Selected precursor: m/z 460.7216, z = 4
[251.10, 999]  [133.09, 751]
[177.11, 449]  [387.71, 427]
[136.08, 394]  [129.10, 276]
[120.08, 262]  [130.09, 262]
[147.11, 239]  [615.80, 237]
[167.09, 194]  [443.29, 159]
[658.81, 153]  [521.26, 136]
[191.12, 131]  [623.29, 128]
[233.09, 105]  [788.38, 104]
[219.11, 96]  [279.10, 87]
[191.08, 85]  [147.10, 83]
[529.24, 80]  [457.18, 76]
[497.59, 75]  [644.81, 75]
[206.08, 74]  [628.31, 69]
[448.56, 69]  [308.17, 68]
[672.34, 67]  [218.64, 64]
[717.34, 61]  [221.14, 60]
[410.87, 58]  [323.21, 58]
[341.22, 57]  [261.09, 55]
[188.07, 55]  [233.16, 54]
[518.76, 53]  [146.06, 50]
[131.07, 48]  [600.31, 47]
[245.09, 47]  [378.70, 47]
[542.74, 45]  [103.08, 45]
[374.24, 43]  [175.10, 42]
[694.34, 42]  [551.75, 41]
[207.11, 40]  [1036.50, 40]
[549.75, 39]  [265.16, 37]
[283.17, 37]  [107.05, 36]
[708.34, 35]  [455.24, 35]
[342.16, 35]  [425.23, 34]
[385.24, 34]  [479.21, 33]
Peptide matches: {"DYAFIH(cam)FDERDGAVK": 0.90}
Modifications: carbamidomethylation on H6 | Formula: C83H118N22O26 | Theoretical neutral mass: 1838.8588 Da | Precursor error: -0.8 ppm | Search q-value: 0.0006 | Organism: Homo sapiens | Observed mass: 1838.857 Da | Order not shown by the fragments: D1-Y2, F7-D8, E9-D11, G12-V14
Fragment matches:
[251.10, 999](a(2))  [133.09, 751](n/a)
[177.11, 449](n/a)  [387.71, 427](y(7)^2)
[136.08, 394](imm(Y))  [129.10, 276](y(1)-H2O)
[120.08, 262](imm(F))  [130.09, 262](y(1)-NH3)
[147.11, 239](y(1))  [615.80, 237](y(10)^2)
[167.09, 194](n/a)  [443.29, 159](n/a)
[658.81, 153](n/a)  [521.26, 136](y(13)^3)
[191.12, 131](n/a)  [623.29, 128](n/a)
[233.09, 105](n/a)  [788.38, 104](n/a)
[219.11, 96](AF internal)  [279.10, 87](b(2))
[191.08, 85](n/a)  [147.10, 83](n/a)
[529.24, 80](n/a)  [457.18, 76](H(cam)FD internal)
[497.59, 75](y(12)^3)  [644.81, 75](n/a)
[206.08, 74](n/a)  [628.31, 69](n/a)
[448.56, 69](y(11)^3)  [308.17, 68](IH(cam) internal)
[672.34, 67](y(11)^2)  [218.64, 64](n/a)
[717.34, 61](n/a)  [221.14, 60](n/a)
[410.87, 58](y(10)^3)  [323.21, 58](n/a)
[341.22, 57](n/a)  [261.09, 55](b(2)-H2O)
[188.07, 55](n/a)  [233.16, 54](n/a)
[518.76, 53](y(9)^2)  [146.06, 50](n/a)
[131.07, 48](n/a)  [600.31, 47](n/a)
[245.09, 47](n/a)  [378.70, 47](y(7)-H2O^2)
[542.74, 45](n/a)  [103.08, 45](n/a)
[374.24, 43](y(4))  [175.10, 42](n/a)
[694.34, 42](n/a)  [551.75, 41](n/a)
[207.11, 40](n/a)  [1036.50, 40](y(9))
[549.75, 39](n/a)  [265.16, 37](n/a)
[283.17, 37](n/a)  [107.05, 36](n/a)
[708.34, 35](n/a)  [455.24, 35](FIH(cam) internal)
[342.16, 35](H(cam)F internal)  [425.23, 34](n/a)
[385.24, 34](n/a)  [479.21, 33](n/a)

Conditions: Species of origin: Homo sapiens. The sample: material: CD4+ T helper cells (TH0 culture); treatment: UV crosslinking; extract: oligo-dT RNA interactome capture eluate, RNase treated. Protease for the digest: trypsin. The measurements used Q Exactive HF as the mass spectrometer and HCD for fragmentation.